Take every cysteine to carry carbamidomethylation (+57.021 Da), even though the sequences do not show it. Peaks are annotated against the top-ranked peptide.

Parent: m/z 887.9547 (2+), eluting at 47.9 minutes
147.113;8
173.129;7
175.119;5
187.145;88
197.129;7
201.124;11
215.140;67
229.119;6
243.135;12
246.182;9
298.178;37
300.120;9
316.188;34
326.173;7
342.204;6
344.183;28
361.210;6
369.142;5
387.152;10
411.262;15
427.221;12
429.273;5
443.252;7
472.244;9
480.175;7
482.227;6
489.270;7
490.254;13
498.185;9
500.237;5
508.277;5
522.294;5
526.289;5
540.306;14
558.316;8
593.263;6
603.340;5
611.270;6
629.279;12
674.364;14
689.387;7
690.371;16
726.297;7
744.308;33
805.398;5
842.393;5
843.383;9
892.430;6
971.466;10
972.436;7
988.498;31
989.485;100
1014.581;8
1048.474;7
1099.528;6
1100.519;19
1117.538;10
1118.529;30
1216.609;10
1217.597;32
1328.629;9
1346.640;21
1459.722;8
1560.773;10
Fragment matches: 147.113 -> y1, 246.182 -> y2, 361.210 -> y3, 490.254 -> y4, 603.340 -> y5, 690.371 -> y6, 805.398 -> y7, 892.430 -> y8, 989.485 -> y9, 1118.529 -> y10, 1217.597 -> y11, 1346.640 -> y12, 1459.722 -> y13, 1560.773 -> y14, 215.140 -> b2, 316.188 -> b3, 429.273 -> b4, 558.316 -> b5, 344.183 -> y3-NH3, 472.244 -> y4-H2O, 971.466 -> y9-H2O, 1100.519 -> y10-H2O, 1328.629 -> y12-H2O, 197.129 -> b2-H2O, 298.178 -> b3-H2O, 411.262 -> b4-H2O, 540.306 -> b5-H2O, 187.145 -> a2, 173.129 -> SI-CO internal, 201.124 -> SI internal, 229.119 -> EV internal, 243.135 -> LE internal, 300.120 -> PSD internal, 326.173 -> VEP internal, 342.204 -> LEV internal, 387.152 -> PSDS internal, 443.252 -> TLEV internal, 500.237 -> PSDSI internal, 629.279 -> PSDSIE internal
Candidate: TITLEVEPSDSIEN[+0.9840]VK
Reliability: 0.98
Mods: deamidation on N14 | Elemental formula: C76H127N17O31 | Calculated monoisotopic mass: 1773.8884 Da | Precursor mass error: +3.6 ppm | Intensity explained: 76% | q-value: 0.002 | Precursor neutral mass: 1773.895 Da

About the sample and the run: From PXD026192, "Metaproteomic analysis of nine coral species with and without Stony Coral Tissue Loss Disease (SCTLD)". Recorded for this sample: organism: Pseudodiploria clivosa; material: coral nubbin (tissue with skeleton). Digestion protease: trypsin. These spectra were measured on Orbitrap Fusion Lumos.